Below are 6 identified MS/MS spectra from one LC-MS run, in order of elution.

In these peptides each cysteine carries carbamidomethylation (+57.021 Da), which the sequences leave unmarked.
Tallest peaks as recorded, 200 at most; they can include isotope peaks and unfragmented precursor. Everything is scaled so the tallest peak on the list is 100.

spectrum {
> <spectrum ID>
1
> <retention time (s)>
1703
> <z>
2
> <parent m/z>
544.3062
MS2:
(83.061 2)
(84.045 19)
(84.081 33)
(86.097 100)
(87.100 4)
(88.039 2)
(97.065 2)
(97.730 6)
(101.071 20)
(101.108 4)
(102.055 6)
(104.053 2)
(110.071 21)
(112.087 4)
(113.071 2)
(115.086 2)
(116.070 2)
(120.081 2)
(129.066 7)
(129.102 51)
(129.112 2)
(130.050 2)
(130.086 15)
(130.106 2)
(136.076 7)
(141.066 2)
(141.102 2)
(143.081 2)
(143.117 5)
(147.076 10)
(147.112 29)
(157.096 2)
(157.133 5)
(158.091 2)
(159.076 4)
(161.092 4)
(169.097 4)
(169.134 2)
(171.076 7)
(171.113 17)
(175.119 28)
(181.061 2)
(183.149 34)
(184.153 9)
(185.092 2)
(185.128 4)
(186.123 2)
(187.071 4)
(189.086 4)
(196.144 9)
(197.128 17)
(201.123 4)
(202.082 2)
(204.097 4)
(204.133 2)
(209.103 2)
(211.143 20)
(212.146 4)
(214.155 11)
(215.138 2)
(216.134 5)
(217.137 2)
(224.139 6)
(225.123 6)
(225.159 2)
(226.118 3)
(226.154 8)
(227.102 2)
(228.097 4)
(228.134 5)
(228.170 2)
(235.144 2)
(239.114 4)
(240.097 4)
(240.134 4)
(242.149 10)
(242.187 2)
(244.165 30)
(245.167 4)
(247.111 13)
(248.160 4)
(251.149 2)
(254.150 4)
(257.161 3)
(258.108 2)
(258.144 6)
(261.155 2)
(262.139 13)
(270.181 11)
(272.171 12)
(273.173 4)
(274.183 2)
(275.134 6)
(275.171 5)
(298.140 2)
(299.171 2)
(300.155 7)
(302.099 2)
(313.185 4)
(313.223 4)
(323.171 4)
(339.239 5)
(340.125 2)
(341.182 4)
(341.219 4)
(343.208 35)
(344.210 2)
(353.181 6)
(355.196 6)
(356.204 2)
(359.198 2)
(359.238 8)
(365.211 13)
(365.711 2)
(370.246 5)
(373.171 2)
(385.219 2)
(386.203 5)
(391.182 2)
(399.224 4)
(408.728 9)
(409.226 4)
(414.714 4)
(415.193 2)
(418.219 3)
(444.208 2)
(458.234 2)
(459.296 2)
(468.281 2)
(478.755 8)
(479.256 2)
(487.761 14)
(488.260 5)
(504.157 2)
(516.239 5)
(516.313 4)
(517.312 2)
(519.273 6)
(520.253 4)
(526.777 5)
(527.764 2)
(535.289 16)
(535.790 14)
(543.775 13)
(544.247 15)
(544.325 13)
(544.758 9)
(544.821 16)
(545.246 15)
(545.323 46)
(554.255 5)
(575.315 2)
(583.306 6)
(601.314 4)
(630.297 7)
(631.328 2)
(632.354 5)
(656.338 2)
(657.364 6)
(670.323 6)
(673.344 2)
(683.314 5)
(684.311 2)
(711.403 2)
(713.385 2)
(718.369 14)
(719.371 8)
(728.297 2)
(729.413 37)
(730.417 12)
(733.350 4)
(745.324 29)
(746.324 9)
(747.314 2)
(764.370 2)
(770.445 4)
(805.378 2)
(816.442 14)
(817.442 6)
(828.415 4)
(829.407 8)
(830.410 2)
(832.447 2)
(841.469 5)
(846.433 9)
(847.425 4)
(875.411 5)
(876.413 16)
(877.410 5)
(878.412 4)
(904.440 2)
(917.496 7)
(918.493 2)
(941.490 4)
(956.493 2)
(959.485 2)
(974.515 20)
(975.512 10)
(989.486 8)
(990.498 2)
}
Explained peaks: 147.112 -> y1, 262.139 -> y2, 391.182 -> y3, 519.273 -> y4, 632.354 -> y5, 729.413 -> y6, 365.211 -> y6++, 816.442 -> y7, 408.728 -> y7++, 917.496 -> y8, 974.515 -> y9, 487.761 -> y9++, 171.113 -> b2, 941.490 -> b9, 129.102 -> y1-H2O, 130.086 -> y1-NH3, 373.171 -> y3-H2O, 711.403 -> y6-H2O, 356.204 -> y6-H2O++, 956.493 -> y9-H2O, 478.755 -> y9-H2O++, 254.150 -> b3-H2O, 341.182 -> b4-H2O, 143.117 -> a2, 244.165 -> a3, 339.239 -> internal PLK, 399.224 -> internal TSPL, 468.281 -> internal PLKE, 583.306 -> internal PLKED, 84.045 -> imm(E-H2O), 84.081 -> imm(K-NH3), 86.097 -> imm(L/I), 88.039 -> imm(D), 101.108 -> imm(K), 102.055 -> imm(E), 87.100 -> imm(L/I) isotope, 245.167 -> a3 isotope, 365.711 -> y6++ isotope, 409.226 -> y7++ isotope, 479.256 -> y9-H2O++ isotope, 488.260 -> y9++ isotope, 730.417 -> y6 isotope, 817.442 -> y7 isotope, 918.493 -> y8 isotope, 975.512 -> y9 isotope
ID: IGTSPLKEDK [0.90]
Molecular formula: C47H82N12O17
Theoretical neutral mass: 1086.5921 Da
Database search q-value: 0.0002
Source protein: Inositol 1,4,5-trisphosphate-gated calcium channel ITPR1 (Itpr1, P11881)
Organism: Mus musculus
Measured neutral mass: 1086.598 Da
Order taken from the database: none
Probable second peptide in the scan: NFRPDDPAR, charge 2, m/z 544.27; its peaks: 175.119 -> y1, 343.208 -> y3, 418.219 -> b3, 458.234 -> y4, 630.297 -> b5, 745.324 -> b6

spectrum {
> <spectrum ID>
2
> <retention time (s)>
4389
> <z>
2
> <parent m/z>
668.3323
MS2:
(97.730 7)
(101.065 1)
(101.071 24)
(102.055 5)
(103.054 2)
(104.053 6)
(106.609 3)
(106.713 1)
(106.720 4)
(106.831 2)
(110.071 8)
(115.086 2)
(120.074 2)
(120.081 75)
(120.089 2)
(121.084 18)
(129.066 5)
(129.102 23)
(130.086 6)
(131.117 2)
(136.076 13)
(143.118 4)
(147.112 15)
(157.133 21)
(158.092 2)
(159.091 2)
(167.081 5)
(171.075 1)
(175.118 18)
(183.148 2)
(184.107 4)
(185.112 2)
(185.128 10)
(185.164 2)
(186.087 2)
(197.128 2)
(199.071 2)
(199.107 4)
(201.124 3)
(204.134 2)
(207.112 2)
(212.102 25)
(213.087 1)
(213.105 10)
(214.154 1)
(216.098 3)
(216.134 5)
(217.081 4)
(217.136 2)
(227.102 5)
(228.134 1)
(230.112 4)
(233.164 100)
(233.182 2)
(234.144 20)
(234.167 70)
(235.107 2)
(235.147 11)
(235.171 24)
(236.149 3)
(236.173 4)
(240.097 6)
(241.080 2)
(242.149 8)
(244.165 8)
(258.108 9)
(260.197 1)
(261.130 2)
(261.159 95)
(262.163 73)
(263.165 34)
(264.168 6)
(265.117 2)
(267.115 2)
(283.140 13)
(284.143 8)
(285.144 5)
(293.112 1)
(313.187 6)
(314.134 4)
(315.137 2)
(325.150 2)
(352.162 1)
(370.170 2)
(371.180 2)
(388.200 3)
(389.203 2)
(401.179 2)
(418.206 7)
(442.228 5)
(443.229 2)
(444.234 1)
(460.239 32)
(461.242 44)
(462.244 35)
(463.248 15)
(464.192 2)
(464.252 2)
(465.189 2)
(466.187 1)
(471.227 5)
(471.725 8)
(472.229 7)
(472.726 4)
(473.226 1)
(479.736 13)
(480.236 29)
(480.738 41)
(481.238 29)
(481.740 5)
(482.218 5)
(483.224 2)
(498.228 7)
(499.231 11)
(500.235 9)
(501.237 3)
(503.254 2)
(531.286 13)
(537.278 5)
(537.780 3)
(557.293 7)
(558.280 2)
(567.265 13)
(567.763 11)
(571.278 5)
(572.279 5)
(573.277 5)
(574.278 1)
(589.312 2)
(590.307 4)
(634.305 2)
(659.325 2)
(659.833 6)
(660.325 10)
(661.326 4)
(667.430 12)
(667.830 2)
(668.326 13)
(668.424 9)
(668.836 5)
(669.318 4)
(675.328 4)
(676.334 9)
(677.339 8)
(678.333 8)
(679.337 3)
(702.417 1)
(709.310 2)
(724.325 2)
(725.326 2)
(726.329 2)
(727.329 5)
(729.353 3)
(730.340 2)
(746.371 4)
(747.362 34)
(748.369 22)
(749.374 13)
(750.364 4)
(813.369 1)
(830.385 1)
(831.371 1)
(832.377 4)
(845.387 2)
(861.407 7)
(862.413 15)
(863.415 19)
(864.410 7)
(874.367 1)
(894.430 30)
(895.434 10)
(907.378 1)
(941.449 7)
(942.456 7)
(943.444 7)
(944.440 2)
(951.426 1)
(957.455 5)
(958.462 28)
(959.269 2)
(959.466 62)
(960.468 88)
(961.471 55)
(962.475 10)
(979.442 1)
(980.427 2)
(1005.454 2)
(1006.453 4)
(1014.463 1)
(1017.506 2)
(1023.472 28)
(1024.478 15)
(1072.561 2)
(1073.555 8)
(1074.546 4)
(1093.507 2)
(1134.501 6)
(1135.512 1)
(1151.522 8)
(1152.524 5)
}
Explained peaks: 175.118 -> y1, 418.206 -> y3, 531.286 -> y4, 660.325 -> y5, 747.362 -> y6, 894.430 -> y7, 1023.472 -> y8, 1151.522 -> y9, 185.128 -> b2, 313.187 -> b3, 442.228 -> b4, 676.334 -> b6, 158.092 -> y1-NH3, 401.179 -> y3-NH3, 729.353 -> y6-H2O, 730.340 -> y6-NH3, 1005.454 -> y8-H2O, 1006.453 -> y8-NH3, 1134.501 -> y9-NH3, 567.265 -> y9-H2O++, 157.133 -> a2, 659.325 -> parent-H2O++, 668.326 -> parent++, 101.071 -> imm(Q), 102.055 -> imm(E), 120.081 -> imm(F), 121.084 -> imm(F) isotope, 443.229 -> b4 isotope, 567.763 -> y9-H2O++ isotope, 661.326 -> y5 isotope, 748.369 -> y6 isotope, 749.374 -> y6 2nd isotope, 895.434 -> y7 isotope, 1024.478 -> y8 isotope, 1135.512 -> y9-NH3 isotope, 1152.524 -> y9 isotope
ID: ALQEFSELNER [0.99]
Molecular formula: C57H90N16O21
Theoretical neutral mass: 1334.6466 Da
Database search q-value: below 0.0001
Source protein: Serine/threonine-protein kinase MRCK beta (Cdc42bpb, Q7TT50)
Organism: Mus musculus
Measured neutral mass: 1334.650 Da
Order taken from the database: A1-L2, N9-E10

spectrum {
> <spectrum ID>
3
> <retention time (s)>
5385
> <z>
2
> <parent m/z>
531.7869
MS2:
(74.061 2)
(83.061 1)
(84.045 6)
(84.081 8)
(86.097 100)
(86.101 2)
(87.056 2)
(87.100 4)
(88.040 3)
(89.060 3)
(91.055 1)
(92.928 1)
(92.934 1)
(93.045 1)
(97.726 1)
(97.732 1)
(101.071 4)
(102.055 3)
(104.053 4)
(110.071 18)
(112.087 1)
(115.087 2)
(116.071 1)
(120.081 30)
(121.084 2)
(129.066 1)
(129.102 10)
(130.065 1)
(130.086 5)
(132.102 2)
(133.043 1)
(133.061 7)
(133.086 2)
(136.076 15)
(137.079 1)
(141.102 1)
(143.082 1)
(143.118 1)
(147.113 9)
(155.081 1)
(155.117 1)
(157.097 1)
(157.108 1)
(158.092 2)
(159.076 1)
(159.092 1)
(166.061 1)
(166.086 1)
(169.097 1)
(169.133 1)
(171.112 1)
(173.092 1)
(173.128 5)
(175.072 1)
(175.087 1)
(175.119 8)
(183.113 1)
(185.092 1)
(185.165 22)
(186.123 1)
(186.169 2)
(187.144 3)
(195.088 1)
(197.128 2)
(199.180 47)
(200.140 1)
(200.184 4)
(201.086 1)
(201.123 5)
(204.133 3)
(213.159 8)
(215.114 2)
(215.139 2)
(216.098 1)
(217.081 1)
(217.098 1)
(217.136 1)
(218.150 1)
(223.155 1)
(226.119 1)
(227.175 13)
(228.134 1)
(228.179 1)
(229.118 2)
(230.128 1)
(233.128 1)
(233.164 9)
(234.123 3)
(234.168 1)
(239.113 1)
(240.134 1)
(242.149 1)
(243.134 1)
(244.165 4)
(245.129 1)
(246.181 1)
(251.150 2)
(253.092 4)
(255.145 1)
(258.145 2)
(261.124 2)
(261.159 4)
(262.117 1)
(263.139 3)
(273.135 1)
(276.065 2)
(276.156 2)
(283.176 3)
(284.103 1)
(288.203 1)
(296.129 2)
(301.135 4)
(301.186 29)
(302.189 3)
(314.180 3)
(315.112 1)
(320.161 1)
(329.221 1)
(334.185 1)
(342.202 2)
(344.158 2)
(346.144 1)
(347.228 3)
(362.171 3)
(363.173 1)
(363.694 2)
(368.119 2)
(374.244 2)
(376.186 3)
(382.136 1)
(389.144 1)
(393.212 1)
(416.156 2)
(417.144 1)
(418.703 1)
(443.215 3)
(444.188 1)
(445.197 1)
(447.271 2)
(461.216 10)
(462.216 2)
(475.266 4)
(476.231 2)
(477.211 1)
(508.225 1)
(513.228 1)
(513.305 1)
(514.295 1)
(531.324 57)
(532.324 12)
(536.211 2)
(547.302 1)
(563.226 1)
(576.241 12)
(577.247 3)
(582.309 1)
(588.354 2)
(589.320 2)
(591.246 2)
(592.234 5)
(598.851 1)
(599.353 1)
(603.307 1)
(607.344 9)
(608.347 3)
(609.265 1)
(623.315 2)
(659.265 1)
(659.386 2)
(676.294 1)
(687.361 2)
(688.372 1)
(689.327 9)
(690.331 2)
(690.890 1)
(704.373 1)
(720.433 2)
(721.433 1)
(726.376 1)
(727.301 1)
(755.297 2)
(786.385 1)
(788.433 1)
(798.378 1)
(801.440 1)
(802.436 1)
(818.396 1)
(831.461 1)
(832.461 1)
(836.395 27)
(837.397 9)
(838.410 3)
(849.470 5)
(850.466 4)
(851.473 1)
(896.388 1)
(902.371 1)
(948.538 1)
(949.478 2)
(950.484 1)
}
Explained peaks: 147.113 -> y1, 204.133 -> y2, 301.186 -> y3, 461.216 -> y4, 576.241 -> y5, 689.327 -> y6, 836.395 -> y7, 418.703 -> y7++, 949.478 -> y8, 227.175 -> b2, 374.244 -> b3, 129.102 -> y1-H2O, 130.086 -> y1-NH3, 186.123 -> y2-H2O, 283.176 -> y3-H2O, 444.188 -> y4-NH3, 199.180 -> a2, 155.081 -> internal PG, 201.123 -> internal ID-CO, 229.118 -> internal ID, 233.164 -> internal IF-CO, 261.159 -> internal IF, 276.065 -> internal DC, 315.112 -> internal CPG, 376.186 -> internal FID, 84.081 -> imm(K-NH3), 86.097 -> imm(L/I), 88.040 -> imm(D), 120.081 -> imm(F), 133.043 -> imm(C(cam)), 87.100 -> imm(L/I) isotope, 121.084 -> imm(F) isotope, 200.184 -> a2 isotope, 228.179 -> b2 isotope, 234.168 -> internal IF-CO isotope, 302.189 -> y3 isotope, 462.216 -> y4 isotope, 577.247 -> y5 isotope, 690.331 -> y6 isotope, 837.397 -> y7 isotope, 950.484 -> y8 isotope
ID: LIFIDCPGK [0.99]
Molecular formula: C49H79N11O13S
Theoretical neutral mass: 1061.5580 Da
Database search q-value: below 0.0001
Source protein: Neurofibromin (Nf1, Q04690)
Organism: Mus musculus
Measured neutral mass: 1061.559 Da
Order taken from the database: none

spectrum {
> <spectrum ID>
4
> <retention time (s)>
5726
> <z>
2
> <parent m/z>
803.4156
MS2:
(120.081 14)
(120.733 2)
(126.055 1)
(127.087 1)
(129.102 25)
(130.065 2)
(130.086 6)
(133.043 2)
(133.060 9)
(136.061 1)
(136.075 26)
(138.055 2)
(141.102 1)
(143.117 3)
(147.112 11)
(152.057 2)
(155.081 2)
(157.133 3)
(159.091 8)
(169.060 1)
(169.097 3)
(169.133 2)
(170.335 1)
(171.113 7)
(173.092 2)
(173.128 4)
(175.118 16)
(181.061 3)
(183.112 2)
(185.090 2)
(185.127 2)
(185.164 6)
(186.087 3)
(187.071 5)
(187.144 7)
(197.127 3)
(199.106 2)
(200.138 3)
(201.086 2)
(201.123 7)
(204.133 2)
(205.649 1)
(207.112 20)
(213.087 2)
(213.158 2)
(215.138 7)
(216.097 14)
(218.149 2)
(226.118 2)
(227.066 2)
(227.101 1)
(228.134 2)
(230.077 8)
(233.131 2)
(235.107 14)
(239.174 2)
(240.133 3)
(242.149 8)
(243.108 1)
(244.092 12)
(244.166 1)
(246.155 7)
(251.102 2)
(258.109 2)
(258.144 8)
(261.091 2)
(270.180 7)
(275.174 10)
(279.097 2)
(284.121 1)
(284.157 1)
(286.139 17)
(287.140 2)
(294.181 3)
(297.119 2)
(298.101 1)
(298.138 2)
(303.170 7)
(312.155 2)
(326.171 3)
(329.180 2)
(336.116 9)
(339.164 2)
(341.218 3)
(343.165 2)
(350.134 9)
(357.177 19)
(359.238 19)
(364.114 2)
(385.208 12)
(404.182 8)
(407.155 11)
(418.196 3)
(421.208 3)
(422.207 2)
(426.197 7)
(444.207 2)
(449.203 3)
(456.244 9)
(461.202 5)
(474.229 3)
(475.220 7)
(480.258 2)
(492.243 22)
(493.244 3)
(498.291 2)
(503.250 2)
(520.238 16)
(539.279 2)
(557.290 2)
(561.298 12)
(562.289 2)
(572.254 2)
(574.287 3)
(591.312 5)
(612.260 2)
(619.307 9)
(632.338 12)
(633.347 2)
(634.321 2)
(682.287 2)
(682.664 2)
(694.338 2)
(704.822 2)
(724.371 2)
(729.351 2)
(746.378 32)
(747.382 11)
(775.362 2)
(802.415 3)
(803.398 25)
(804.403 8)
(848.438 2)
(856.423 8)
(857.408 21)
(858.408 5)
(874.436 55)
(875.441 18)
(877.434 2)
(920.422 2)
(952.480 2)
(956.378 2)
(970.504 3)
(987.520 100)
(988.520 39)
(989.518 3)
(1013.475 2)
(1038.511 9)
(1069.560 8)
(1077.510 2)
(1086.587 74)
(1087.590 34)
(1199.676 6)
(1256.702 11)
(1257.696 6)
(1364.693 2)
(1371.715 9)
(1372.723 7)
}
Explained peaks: 175.118 -> y1, 246.155 -> y2, 359.238 -> y3, 561.298 -> y5, 632.338 -> y6, 746.378 -> y7, 874.436 -> y8, 987.520 -> y9, 1086.587 -> y10, 1199.676 -> y11, 1256.702 -> y12, 1371.715 -> y13, 235.107 -> b2, 350.134 -> b3, 407.155 -> b4, 520.238 -> b5, 619.307 -> b6, 729.351 -> y7-NH3, 856.423 -> y8-H2O, 857.408 -> y8-NH3, 1069.560 -> y10-NH3, 207.112 -> a2, 492.243 -> a5, 591.312 -> a6, 143.117 -> internal GL-CO, 157.133 -> internal IA-CO, 171.113 -> internal GL, 185.127 -> internal IA, 185.164 -> internal LV-CO, 186.087 -> internal NA, 213.158 -> internal LV, 242.149 -> internal IQ, 243.108 -> internal QN, 251.102 -> internal YD-CO, 270.180 -> internal GLV, 279.097 -> internal YD, 286.139 -> internal DGL, 336.116 -> internal YDG, 341.218 -> internal VIQ, 385.208 -> internal DGLV, 449.203 -> internal YDGL, 136.075 -> imm(Y), 287.140 -> internal DGL isotope, 493.244 -> a5 isotope, 633.347 -> y6 isotope, 747.382 -> y7 isotope, 858.408 -> y8-NH3 isotope, 875.441 -> y8 isotope, 988.520 -> y9 isotope, 989.518 -> y9 2nd isotope, 1087.590 -> y10 isotope, 1257.696 -> y12 isotope, 1372.723 -> y13 isotope
ID: AYDGLVIQNASDIAR [0.99]
Molecular formula: C69H112N20O24
Theoretical neutral mass: 1604.8158 Da
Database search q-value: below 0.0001
Source protein: Neuronal tyrosine-phosphorylated phosphoinositide-3-kinase adapter 2 (Nyap2, Q8BM65)
Organism: Mus musculus
Measured neutral mass: 1604.817 Da
Order taken from the database: A1-Y2, S11-D12

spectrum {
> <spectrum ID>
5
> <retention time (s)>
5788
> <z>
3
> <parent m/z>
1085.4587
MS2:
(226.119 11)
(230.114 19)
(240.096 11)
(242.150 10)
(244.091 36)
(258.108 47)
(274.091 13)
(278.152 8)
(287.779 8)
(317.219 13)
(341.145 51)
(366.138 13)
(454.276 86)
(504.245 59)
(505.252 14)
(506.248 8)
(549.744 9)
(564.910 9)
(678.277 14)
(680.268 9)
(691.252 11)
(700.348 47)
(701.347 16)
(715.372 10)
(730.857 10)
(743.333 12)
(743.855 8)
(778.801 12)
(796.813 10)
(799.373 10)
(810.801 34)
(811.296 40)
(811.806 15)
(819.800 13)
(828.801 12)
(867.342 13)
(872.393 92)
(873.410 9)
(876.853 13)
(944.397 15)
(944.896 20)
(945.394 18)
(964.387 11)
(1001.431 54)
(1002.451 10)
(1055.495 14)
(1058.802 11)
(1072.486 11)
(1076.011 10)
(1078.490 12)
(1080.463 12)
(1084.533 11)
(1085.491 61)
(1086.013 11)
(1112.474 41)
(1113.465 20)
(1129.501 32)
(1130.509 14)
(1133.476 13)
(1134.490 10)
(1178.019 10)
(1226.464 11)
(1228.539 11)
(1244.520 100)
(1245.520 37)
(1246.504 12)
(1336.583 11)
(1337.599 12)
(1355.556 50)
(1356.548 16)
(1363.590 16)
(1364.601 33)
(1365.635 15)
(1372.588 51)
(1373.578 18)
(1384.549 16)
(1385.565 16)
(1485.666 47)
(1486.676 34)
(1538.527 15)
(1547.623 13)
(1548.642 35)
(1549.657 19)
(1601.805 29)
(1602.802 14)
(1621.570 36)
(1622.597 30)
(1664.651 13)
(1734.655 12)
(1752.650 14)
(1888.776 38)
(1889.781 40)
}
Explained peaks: 317.219 -> y3, 454.276 -> y4, 700.348 -> y6, 872.393 -> y8, 1001.431 -> y9, 1129.501 -> y10, 1244.520 -> y11, 1372.588 -> y12, 1485.666 -> y13, 743.333 -> y13++, 258.108 -> b2, 828.801 -> b14++, 1112.474 -> y10-NH3, 1355.556 -> y12-NH3, 678.277 -> y12-NH3++, 240.096 -> b2-H2O, 1538.527 -> b13-NH3, 819.800 -> b14-H2O++, 1752.650 -> b15-NH3, 230.114 -> a2, 242.150 -> internal LQ, 244.091 -> internal QD, 701.347 -> y6 isotope, 1130.509 -> y10 isotope, 1245.520 -> y11 isotope, 1356.548 -> y12-NH3 isotope, 1486.676 -> y13 isotope
ID: QEFDTM[Oxidation]EDHAGDYTLLQDQEGDMDHGLK [0.90]
Molecular formula: C135H200N36O54S2
Theoretical neutral mass: 3253.3452 Da
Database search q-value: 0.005
Source protein: Microtubule-associated protein tau (Mapt, P10637)
Organism: Mus musculus
Measured neutral mass: 3253.354 Da
Order taken from the database: Q1-E2, F3-T14, G21-D22, M23-D24, G26-K28

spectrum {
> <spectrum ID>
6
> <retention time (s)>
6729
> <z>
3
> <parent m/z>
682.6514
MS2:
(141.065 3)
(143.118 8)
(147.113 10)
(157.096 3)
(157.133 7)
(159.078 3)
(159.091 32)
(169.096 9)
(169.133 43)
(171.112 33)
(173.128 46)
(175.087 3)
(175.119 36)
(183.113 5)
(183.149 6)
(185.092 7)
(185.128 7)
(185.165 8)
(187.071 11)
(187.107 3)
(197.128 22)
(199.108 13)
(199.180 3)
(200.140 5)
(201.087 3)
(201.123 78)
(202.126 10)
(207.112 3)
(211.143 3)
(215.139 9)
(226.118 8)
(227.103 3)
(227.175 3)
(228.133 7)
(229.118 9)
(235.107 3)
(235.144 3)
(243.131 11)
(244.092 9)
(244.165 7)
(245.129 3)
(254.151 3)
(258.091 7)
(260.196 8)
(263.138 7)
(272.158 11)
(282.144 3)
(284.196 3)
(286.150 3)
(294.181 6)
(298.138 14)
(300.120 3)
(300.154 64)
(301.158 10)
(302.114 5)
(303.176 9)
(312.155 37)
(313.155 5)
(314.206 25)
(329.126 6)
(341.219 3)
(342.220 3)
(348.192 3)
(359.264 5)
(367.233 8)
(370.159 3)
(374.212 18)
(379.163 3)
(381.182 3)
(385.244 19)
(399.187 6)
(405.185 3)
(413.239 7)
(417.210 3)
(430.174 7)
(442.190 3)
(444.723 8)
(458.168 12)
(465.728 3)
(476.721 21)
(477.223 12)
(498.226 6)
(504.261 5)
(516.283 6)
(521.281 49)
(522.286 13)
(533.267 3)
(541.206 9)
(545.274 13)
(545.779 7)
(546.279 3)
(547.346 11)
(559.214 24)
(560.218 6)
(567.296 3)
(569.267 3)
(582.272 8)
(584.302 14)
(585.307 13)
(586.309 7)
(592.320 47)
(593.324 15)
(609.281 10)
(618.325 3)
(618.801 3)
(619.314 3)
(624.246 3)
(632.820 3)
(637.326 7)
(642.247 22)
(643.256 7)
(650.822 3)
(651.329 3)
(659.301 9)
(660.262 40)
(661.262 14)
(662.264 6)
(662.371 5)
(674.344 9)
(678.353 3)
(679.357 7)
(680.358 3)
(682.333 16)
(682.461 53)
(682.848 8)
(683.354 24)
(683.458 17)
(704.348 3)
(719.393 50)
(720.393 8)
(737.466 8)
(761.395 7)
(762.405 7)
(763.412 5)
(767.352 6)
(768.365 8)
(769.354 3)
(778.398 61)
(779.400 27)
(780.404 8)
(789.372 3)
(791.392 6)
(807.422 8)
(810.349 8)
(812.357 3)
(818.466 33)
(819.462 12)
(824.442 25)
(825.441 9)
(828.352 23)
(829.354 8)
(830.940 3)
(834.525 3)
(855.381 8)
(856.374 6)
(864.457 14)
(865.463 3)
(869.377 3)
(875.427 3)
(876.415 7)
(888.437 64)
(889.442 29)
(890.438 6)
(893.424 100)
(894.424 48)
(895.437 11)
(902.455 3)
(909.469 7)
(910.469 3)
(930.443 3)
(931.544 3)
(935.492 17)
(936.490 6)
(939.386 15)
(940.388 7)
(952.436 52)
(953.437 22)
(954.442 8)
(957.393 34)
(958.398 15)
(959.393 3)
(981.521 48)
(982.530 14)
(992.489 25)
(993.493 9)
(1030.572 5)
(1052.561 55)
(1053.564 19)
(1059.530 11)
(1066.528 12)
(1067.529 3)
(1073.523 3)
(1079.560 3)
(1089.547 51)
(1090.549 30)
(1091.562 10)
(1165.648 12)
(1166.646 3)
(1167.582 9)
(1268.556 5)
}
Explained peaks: 175.119 -> y1, 303.176 -> y2, 374.212 -> y3, 521.281 -> y4, 592.320 -> y5, 778.398 -> y6, 893.424 -> y7, 992.489 -> y8, 1089.547 -> y9, 545.274 -> y9++, 199.108 -> b2, 430.174 -> b4, 559.214 -> b5, 660.262 -> b6, 828.352 -> b8, 957.393 -> b9, 1268.556 -> b12, 286.150 -> y2-NH3, 504.261 -> y4-NH3, 381.182 -> y6-NH3++, 541.206 -> b5-H2O, 642.247 -> b6-H2O, 810.349 -> b8-H2O, 939.386 -> b9-H2O, 171.112 -> a2, 298.138 -> internal PAE, 312.155 -> internal PVD, 329.126 -> internal PCA, 399.187 -> internal AETP, 458.168 -> internal PCAE, 569.267 -> internal PVDWA, 159.091 -> imm(W), 313.155 -> internal PVD isotope, 522.286 -> y4 isotope, 545.779 -> y9++ isotope, 546.279 -> y9++ 2nd isotope, 560.218 -> b5 isotope, 593.324 -> y5 isotope, 643.256 -> b6-H2O isotope, 661.262 -> b6 isotope, 662.264 -> b6 2nd isotope, 779.400 -> y6 isotope, 780.404 -> y6 2nd isotope, 829.354 -> b8 isotope, 894.424 -> y7 isotope, 940.388 -> b9-H2O isotope, 958.398 -> b9 isotope, 959.393 -> b9 2nd isotope, 993.493 -> y8 isotope, 1090.549 -> y9 isotope
ID: TPCAETPAEPVDWAFAQR [0.99]
Molecular formula: C90H132N24O29S
Theoretical neutral mass: 2044.9313 Da
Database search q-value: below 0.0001
Source protein: Kinesin-like protein KIF1A (Kif1a, P33173)
Organism: Mus musculus
Measured neutral mass: 2044.932 Da
Order taken from the database: T1-P2, C3-A4, P7-A8
Probable second peptide in the scan: LGELPSWIM[Oxidation]M[Oxidation]R, charge 2, m/z 682.84; its peaks: 300.154 -> b3, 413.239 -> b4, 582.272 -> y4, 855.381 -> y6, 952.436 -> y7

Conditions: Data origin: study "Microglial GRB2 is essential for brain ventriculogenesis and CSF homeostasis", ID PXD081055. The specimen is from Mus musculus. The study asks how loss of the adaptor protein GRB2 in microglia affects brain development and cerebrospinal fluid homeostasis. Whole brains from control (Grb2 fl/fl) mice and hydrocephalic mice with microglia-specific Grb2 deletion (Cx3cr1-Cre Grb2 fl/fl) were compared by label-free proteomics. Recorded for this sample: material: whole brain; genotype: wild type (Grb2 fl/fl control). The digest was prepared with trypsin. Instrument: Q Exactive Plus, HCD.